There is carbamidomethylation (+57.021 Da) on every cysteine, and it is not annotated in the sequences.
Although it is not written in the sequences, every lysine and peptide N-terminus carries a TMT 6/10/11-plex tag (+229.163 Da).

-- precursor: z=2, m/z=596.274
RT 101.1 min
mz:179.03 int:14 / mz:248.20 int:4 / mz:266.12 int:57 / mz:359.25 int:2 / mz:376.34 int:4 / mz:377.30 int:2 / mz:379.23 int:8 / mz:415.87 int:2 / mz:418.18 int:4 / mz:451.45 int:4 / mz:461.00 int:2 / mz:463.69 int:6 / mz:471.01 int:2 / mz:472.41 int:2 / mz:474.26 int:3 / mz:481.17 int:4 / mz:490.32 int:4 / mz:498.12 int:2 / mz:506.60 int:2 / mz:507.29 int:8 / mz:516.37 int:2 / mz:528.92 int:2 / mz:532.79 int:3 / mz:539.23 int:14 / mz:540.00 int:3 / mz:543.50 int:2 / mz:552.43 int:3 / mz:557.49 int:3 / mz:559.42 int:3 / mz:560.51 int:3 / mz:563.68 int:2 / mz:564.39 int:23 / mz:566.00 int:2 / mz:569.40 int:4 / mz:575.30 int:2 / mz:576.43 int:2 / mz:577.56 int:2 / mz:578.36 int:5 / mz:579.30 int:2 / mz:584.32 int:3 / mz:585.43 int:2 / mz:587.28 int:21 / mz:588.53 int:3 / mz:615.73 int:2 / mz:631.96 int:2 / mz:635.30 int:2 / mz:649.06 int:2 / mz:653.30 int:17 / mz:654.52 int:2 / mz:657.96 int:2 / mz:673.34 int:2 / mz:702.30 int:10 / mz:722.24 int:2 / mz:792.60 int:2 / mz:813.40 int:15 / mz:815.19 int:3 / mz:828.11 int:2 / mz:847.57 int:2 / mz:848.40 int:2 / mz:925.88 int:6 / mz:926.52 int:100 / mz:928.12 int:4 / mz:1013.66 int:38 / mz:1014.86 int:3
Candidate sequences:
1) M(+15.99)LYCISC | 0.99
PTMs: oxidation on M1
Formula: C47[13C]4H83N10[15N]O15S3
Calculated mass: 1190.5337 Da
Matched intensity: 66%
Backbone bonds with an ion: 5 of 6
Species: Paratrimastix pyriformis
Interpreted peaks: y1 (179.03), y2-H2O (248.20), y2 (266.12), y3 (379.23), b2-H2O (472.41), b2 (490.32), y4 (539.23), precursor-H2O++ (587.28), b3 (653.30), y5 (702.30), b4 (813.40), b5 (926.52), b6 (1013.66), b6 isotope (1014.86)

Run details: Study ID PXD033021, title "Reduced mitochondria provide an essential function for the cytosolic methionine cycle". The sample originates from Paratrimastix pyriformis. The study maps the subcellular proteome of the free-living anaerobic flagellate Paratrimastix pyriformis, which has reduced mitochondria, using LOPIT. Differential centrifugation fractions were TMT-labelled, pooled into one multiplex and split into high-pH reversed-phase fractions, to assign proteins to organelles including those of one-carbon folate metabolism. Sample details: material: cells; tmt channels: differential centrifugation subcellular fractions (LOPIT). The sample was digested using trypsin. The mass spectrometer used was Orbitrap Fusion, with CID as the fragmentation method. Fragment m/z values are accurate only to about 0.5.